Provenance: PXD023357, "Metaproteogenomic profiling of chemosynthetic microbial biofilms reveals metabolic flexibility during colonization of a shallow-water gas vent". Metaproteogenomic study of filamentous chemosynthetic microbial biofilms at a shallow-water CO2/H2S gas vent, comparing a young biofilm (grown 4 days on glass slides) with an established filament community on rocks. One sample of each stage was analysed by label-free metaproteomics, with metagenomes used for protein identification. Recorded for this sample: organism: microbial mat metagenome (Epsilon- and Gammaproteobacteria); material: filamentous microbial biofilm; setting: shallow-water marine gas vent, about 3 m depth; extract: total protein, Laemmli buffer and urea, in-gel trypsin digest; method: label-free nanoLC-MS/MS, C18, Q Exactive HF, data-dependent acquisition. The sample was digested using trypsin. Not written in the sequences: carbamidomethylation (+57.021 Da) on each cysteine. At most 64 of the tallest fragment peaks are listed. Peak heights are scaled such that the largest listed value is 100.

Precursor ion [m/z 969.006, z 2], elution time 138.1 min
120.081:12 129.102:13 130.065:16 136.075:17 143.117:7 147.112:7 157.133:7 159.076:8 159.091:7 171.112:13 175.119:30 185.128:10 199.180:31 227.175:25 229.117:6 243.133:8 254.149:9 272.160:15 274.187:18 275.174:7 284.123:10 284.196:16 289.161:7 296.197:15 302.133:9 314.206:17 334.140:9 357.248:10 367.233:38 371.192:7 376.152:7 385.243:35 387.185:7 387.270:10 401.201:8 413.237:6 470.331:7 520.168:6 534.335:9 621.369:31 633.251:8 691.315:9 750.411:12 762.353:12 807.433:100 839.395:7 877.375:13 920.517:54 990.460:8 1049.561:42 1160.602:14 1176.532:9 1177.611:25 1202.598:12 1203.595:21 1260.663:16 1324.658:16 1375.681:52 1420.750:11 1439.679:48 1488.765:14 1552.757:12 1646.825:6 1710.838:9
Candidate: LLSAIDM[Oxidation]QEIGESFIVR - very high
Molecular formula: C85H141N21O28S
Theoretical neutral mass: 1935.9976 Da
Intensity explained: 74%
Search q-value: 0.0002
Observed mass: 1935.997 Da
Residues the ladder does not order: none
Assigned peaks: 175.119: y1, 274.187: y2, 387.270: y3, 534.335: y4, 621.369: y5, 750.411: y6, 807.433: y7, 920.517: y8, 1049.561: y9, 1177.611: y10, 1324.658: y11, 1439.679: y12, 1552.757: y13, 1710.838: y15, 227.175: b2, 314.206: b3, 385.243: b4, 1375.681: y12-CH4SO, 1488.765: y13-CH4SO, 1646.825: y15-CH4SO, 296.197: b3-H2O, 367.233: b4-H2O, 199.180: a2, 357.248: a4, 143.117: int(IG-CO), 157.133: int(AI-CO), 159.076: int(SA), 171.112: int(IG), 185.128: int(AI), 229.117: int(ID), 243.133: int(EI), 254.149: int(LSA-H2O), 272.160: int(LSA), 371.192: int(QEI), 376.152: int(IDM[Oxidation]), 387.185: int(SAID), 520.168: int(DM[Oxidation]QE), 120.081: imm F